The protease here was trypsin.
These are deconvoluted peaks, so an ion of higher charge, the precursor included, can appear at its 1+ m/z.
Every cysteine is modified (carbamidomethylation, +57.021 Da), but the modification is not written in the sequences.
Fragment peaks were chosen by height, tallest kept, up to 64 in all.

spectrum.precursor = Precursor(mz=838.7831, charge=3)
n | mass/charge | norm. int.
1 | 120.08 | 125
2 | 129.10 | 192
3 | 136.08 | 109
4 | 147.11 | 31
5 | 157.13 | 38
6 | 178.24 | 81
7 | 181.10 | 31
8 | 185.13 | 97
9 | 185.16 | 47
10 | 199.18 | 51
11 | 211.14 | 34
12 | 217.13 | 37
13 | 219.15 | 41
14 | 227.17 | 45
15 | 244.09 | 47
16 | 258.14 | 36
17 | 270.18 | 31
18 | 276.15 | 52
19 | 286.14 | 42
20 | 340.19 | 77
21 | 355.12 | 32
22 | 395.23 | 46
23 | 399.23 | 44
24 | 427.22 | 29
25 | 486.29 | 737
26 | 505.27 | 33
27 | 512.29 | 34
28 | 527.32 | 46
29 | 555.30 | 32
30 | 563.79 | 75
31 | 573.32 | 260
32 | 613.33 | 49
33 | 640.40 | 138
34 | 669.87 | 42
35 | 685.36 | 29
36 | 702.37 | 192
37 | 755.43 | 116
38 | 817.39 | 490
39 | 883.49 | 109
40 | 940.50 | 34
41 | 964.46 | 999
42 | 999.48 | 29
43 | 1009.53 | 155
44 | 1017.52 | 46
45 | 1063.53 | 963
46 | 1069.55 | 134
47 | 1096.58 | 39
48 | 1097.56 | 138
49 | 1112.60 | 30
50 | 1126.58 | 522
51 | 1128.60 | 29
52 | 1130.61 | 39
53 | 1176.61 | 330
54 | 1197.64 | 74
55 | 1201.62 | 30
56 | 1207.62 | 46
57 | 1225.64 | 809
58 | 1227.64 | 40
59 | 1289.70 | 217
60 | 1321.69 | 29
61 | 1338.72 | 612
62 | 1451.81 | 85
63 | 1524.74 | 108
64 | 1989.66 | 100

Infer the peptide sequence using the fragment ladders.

The precursor is at m/z 838.7831, its charge is 3+, and its neutral mass is 2513.327 Da.

y series, reading in from the C-terminus, initial value water plus a proton (19.018):
y1 147.11: +128.09 = K
y2 276.15: +129.04 = E
y4 486.29: +210.14 = a gap that may be L/I + P (this step gives no order)
y5 573.32: +87.03 = S
y6 702.37: +129.05 = E
y7 817.39: +115.02 = D
y8 964.46: +147.07 = F
y9 1063.53: +99.07 = V
y10 1176.61: +113.08 = L/I
y11 1289.70: +113.09 = L/I
MH+ - last y ion: 1224.63 = a gap that this step does not resolve

Reading the b ions from the N-terminus, with a proton (1.007) as the start:
b? 527.32: +526.31 = a gap that this step does not resolve
b? 640.40: +113.08 = L/I
b? 755.43: +115.03 = D
b? 883.49: +128.06 = Q
b? 940.50: +57.01 = G
b? 1069.55: +129.05 = E
b? 1126.58: +57.03 = G
b? 1225.64: +99.06 = V
b? 1338.72: +113.08 = L/I
b? 1451.81: +113.09 = L/I

The steps fix [526.31 Da]LDQGEGVLLVFDES[210.14 Da]EK, where a mass stands for residues that they leave open. Mass does not tell L from I, so L stands for either.

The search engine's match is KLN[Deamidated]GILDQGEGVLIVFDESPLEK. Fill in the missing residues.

The gap of 526.31 is KLN[Deamidated]GI, calculated 526.311.
The gap of 210.14 is PL, calculated 210.137.
Total: 2513.326 Da calculated, 2513.327 Da from the precursor.

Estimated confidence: 0.95
Peak assignments: y1 at 147.11; y2 at 276.15; y4 at 486.29; y5 at 573.32; y6 at 702.37; y7 at 817.39; y8 at 964.46; y9 at 1063.53; y10 at 1176.61; y11 at 1289.70; b5 at 527.32; b6 at 640.40; b7 at 755.43; b8 at 883.49; b9 at 940.50; b10 at 1069.55; b11 at 1126.58; b11++ at 563.79; b12 at 1225.64; b12++ at 613.33; b13 at 1338.72; b13++ at 669.87; b14 at 1451.81; y1-H2O at 129.10; y2-H2O at 258.14; b3-NH3 at 340.19; b12-H2O at 1207.62; b13-NH3 at 1321.69; a12 at 1197.64; int. IL-CO at 199.18; int. PL at 211.14; int. IL at 227.17; int. DQ at 244.09; int. GVL at 270.18; int. LN[Deamidated]G at 286.14; int. LN[Deamidated]GI at 399.23; Imm-F at 120.08